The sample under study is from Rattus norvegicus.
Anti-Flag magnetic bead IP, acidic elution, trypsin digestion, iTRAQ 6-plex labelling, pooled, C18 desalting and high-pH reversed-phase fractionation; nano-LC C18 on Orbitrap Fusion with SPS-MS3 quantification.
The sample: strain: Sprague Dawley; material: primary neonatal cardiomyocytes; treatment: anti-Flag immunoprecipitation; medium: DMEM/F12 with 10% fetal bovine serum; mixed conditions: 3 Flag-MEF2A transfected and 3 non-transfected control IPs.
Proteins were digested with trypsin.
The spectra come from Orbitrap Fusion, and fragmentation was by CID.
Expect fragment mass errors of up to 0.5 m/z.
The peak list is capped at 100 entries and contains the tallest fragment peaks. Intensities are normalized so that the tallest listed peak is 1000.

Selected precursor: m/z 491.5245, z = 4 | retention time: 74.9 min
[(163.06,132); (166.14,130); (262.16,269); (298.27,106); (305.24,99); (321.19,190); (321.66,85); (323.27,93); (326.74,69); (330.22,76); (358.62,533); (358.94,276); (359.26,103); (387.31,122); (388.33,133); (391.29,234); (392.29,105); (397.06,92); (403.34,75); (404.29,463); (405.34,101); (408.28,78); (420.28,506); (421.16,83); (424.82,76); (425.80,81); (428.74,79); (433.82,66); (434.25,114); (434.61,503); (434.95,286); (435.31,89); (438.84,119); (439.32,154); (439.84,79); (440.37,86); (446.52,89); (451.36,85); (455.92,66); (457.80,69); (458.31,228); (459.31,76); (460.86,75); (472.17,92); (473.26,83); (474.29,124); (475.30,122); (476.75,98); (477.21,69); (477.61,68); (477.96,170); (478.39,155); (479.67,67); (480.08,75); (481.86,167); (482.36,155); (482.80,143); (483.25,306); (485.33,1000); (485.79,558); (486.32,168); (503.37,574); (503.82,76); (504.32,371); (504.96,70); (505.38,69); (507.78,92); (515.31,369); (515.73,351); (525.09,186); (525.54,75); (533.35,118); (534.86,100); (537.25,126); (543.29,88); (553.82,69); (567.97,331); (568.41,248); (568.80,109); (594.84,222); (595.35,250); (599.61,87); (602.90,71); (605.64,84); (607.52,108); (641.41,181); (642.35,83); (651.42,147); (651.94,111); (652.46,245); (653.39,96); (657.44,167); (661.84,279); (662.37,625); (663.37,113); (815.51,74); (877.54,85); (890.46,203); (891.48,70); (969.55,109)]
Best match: [+304.2054]-DLELDK[+304.2054]HLESR [99%]
PTMs: an iTRAQ 8-plex tag on the N-terminus and an iTRAQ 8-plex tag on K6
Chemical formula: C71[13C]14H143N23[15N]2O27
Calculated monoisotopic mass: 1962.0996 Da
Precursor error: -15.6 ppm
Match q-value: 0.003
Taxon: Rattus norvegicus
Order not fixed by the main ion series: S10-R11
What each peak is:
262.16: y2
391.29: y3
504.32: y4
641.41: y5
321.19: y5 2+
537.25: y6 2+
358.62: y6 3+
594.84: y7 2+
651.42: y8 2+
434.61: y8 3+
515.73: y10 3+
420.28: b1
533.35: b2
662.37: b3
890.46: b5
661.84: b6 2+
567.97: b9 3+
421.16: b1 isotope
642.35: y5 isotope
663.37: b3 isotope
891.48: b5 isotope